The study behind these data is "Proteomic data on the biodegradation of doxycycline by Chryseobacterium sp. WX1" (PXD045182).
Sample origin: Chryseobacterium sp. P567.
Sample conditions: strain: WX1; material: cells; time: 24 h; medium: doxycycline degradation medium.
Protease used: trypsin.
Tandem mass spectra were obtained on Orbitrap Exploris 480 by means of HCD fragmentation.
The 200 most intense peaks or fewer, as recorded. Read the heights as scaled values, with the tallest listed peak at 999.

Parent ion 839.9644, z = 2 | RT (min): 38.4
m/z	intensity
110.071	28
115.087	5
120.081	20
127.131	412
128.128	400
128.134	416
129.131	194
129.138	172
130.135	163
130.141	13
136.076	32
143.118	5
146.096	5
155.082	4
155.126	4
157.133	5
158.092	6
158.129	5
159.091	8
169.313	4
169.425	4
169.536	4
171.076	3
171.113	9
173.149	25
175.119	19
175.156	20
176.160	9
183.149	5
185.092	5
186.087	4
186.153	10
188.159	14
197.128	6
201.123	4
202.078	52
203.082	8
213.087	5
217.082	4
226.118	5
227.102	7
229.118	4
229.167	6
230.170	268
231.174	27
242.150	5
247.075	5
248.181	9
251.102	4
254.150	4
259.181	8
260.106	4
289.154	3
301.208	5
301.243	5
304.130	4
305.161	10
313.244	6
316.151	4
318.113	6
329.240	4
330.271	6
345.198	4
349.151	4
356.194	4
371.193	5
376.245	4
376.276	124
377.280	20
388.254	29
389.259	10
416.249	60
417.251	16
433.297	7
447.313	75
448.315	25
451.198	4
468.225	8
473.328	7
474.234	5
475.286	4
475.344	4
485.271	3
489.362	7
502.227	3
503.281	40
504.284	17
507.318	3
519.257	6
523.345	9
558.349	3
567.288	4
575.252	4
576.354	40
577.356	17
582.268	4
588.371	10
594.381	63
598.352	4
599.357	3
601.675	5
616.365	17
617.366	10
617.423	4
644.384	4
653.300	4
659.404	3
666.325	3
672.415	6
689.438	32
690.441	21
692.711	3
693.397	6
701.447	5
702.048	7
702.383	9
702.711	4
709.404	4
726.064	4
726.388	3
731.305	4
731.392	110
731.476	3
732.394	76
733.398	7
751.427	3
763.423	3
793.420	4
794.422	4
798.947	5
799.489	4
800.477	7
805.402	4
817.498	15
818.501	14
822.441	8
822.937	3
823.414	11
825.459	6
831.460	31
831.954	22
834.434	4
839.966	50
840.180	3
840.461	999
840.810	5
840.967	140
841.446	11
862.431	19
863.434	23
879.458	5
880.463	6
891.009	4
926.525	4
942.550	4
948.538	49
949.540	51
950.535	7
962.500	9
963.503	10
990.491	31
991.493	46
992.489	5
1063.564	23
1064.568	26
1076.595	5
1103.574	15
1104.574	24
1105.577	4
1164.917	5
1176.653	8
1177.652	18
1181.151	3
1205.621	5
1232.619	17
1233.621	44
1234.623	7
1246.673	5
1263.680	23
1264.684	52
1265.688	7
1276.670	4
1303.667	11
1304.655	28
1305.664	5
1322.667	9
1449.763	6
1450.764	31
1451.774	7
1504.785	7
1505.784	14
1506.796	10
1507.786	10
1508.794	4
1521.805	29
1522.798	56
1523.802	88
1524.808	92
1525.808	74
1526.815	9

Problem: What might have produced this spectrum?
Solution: (tmt)-WSLDMQLEAK(tmt) [99%]

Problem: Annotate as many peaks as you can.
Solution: 376.28 y_1, 447.31 y_2, 576.35 y_3, 689.44 y_4, 817.50 y_5, 948.54 y_6, 1063.56 y_7, 1176.65 y_8, 1263.68 y_9, 416.25 b_1, 503.28 b_2, 616.37 b_3, 731.39 b_4, 862.43 b_5, 990.49 b_6, 1103.57 b_7, 1232.62 b_8, 558.35 y_3-18, 672.42 y_4-17, 799.49 y_5-18, 800.48 y_5-17, 485.27 b_2-18, 598.35 b_3-18, 388.25 a_1, 475.29 a_2, 588.37 a_3, 834.43 a_5, 962.50 a_6, 839.97 p^2, 316.15 SLD internal, 371.19 QLE internal, 159.09 imm W, 230.17 whole tag, 127.13 tag reporter, 128.13 tag reporter, 128.13 tag reporter, 129.13 tag reporter, 129.14 tag reporter, 130.14 tag reporter, 130.14 tag reporter, 231.17 whole tag iso1, 377.28 y_1 iso1, 389.26 a_1 iso1, 417.25 b_1 iso1, 448.32 y_2 iso1, 504.28 b_2 iso1, 577.36 y_3 iso1, 617.37 b_3 iso1, 690.44 y_4 iso1, 732.39 b_4 iso1, 733.40 b_4 iso2, 818.50 y_5 iso1, 949.54 y_6 iso1, 950.54 y_6 iso2, 963.50 a_6 iso1, 1064.57 y_7 iso1

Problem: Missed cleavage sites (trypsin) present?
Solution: None.

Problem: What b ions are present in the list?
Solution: b1, b2, b3, b4, b5, b6, b7 and b8.